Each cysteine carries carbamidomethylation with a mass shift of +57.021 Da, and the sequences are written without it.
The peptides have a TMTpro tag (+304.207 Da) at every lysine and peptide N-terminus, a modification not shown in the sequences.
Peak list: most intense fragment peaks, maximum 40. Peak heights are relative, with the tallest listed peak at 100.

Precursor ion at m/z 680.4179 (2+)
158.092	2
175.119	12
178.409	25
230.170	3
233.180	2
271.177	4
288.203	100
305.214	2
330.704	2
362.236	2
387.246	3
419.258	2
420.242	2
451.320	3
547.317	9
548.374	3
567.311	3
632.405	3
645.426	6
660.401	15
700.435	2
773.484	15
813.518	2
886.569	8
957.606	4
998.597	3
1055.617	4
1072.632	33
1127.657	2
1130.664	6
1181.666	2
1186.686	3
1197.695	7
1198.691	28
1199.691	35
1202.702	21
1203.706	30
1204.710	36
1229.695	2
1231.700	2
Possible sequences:
* GGQILIADLR | 99%
Modifications: only the fixed ones
Chemical formula: C54[13C]7H107N15[15N]2O17
Theoretical neutral mass: 1358.8206 Da
Share of listed intensity explained: 49%
Backbone bonds with an ion: 9 of 9
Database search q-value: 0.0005
Order not shown by the fragments: none
What each peak is: [(288.203, "y2"), (1072.632, "b8"), (660.401, "b4"), (773.484, "b5"), (175.119, "y1"), (547.317, "b3"), (886.569, "b6"), (271.177, "y2-NH3"), (957.606, "b7"), (998.597, "y9"), (632.405, "a4"), (362.236, "b1"), (813.518, "y7"), (700.435, "y6"), (305.214, "intact tag"), (158.092, "y1-NH3"), (419.258, "b2")]

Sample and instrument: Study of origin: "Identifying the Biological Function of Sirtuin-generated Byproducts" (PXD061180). The sample comes from Homo sapiens. Enzymatic digestion was performed using trypsin. Mass spectrometer Orbitrap Fusion Lumos, fragmentation HCD.